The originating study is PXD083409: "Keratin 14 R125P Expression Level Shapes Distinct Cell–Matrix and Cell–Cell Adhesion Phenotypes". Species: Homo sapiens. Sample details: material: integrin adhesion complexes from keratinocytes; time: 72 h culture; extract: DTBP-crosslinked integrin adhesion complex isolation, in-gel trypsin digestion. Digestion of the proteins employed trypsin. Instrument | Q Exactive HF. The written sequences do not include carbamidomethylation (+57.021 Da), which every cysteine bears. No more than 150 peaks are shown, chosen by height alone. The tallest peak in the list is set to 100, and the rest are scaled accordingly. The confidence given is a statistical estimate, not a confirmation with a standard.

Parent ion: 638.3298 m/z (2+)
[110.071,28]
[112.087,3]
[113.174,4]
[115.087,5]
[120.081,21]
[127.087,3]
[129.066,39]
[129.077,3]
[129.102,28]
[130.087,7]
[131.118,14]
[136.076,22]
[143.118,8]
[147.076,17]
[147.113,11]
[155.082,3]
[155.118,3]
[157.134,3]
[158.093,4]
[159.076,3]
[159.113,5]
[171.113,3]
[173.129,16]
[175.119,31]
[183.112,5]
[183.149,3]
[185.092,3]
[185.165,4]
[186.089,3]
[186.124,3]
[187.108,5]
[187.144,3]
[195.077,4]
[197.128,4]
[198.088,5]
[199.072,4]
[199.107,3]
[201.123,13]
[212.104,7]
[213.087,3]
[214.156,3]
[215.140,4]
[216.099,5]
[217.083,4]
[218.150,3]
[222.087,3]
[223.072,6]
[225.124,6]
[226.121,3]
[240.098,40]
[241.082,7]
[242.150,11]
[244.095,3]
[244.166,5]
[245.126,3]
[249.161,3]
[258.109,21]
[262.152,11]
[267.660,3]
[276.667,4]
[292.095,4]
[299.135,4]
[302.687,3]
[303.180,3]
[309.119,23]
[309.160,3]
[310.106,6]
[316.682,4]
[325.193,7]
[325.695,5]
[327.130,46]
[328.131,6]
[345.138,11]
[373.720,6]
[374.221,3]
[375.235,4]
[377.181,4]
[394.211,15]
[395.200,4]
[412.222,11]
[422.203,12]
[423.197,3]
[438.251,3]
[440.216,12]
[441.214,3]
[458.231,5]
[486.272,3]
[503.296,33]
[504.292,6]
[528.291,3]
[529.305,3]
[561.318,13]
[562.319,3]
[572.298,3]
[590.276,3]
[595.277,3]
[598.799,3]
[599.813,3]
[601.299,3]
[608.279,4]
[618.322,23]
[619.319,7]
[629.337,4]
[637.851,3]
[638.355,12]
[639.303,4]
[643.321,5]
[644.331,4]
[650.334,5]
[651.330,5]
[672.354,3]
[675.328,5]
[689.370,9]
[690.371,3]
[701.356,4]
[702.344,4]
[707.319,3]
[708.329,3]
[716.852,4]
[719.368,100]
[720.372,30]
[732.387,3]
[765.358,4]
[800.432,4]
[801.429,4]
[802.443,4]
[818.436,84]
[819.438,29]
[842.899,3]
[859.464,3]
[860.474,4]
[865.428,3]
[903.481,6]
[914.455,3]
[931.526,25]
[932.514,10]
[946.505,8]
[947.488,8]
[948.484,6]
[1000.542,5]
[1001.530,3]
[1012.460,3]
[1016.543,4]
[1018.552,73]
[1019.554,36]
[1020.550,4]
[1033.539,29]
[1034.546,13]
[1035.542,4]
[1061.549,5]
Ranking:
- EQSLVTDQLSR (99%)
Modified residues: none
Mass error: -1.3 ppm
Explained intensity: 52%
Cleavages seen: 9 of 10
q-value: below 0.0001
Protein: Fibroblast growth factor 8 (FGF8, P55075)
Taxon: Homo sapiens
Measured neutral mass: 1274.645 Da
Stretches of unproven order: E1-Q2
Peak assignments:
immonium R-17: 112.09
y1-17: 158.09
SL-28 internal: 173.13
y1: 175.12
SL-18 internal: 183.11
QS-18 internal: 198.09
TD-18 internal: 199.07
SL internal: 201.12
QL-28 internal: 214.16
QS internal: 216.10
TD internal: 217.08
b2-18: 240.10
b2-17: 241.08
QL internal: 242.15
DQ internal: 244.10
y2-17: 245.13
b2: 258.11
y2: 262.15
b3-18: 327.13
b3-18 iso1: 328.13
b3: 345.14
y3: 375.24
b4-18: 440.22
b4: 458.23
y4-17: 486.27
y4: 503.30
y5-17: 601.30
y5: 618.32
y5 iso1: 619.32
y6-18: 701.36
y6-17: 702.34
y6: 719.37
y6 iso1: 720.37
y7-18: 800.43
y7-18 iso1: 801.43
y7: 818.44
y7 iso1: 819.44
y8: 931.53
y9-18: 1000.54
y9-17: 1001.53
y9: 1018.55
y9 iso1: 1019.55
y9 iso2: 1020.55